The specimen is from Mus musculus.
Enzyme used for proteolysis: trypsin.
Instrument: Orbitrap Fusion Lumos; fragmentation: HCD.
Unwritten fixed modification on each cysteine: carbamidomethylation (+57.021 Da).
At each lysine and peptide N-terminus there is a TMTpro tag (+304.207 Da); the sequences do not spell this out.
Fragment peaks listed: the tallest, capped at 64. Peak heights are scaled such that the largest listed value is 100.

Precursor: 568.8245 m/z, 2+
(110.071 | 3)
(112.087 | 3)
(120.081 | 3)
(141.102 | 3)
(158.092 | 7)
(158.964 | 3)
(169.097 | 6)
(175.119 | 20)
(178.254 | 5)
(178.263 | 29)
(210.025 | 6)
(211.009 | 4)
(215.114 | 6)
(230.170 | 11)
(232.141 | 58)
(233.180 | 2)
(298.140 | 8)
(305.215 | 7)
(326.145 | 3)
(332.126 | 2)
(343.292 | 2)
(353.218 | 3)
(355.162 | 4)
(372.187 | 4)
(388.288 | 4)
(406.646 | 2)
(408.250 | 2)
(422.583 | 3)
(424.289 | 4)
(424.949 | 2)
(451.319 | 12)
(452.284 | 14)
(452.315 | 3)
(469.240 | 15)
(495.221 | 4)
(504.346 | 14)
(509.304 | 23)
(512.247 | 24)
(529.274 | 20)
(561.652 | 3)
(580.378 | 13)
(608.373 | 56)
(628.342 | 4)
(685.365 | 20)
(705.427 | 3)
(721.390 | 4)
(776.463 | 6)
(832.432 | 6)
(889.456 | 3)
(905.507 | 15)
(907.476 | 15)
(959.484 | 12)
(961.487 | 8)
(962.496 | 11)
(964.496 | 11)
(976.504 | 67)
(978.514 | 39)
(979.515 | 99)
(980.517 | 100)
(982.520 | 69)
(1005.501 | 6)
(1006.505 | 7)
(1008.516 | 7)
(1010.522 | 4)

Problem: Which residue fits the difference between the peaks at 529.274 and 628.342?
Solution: Observed difference: 99.068. Matching residue: valine (V). Residue mass: 99.068.

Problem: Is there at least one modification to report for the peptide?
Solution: No, there is none to report.

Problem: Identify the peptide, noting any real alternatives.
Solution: FGVPAEGR, very high

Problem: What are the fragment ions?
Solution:
ion	m/z
y2	232.141
b3	608.373
y5-NH3	512.247
b2	509.304
y5	529.274
y1	175.119
y7	685.365
b6	905.507
b1	452.284
a3	580.378
PAE internal	298.140
y1-NH3	158.092
intact tag	305.215
y2-NH3	215.114
b5	776.463
y6	628.342
a1	424.289
PAEG internal	355.162
imm R-NH3	112.087
b4	705.427
imm F	120.081

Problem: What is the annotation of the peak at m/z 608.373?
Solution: m/z 608.373 is b3: the first 3 residues (FGV), charge 1+.

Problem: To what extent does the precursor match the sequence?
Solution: The computed m/z is 568.8228; the error is therefore +3.0 ppm.

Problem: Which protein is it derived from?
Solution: Heat shock protein beta-8 (Hspb8, Q9JK92), residues 79 to 86.

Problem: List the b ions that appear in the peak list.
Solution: b1, b2, b3, b4, b5 and b6.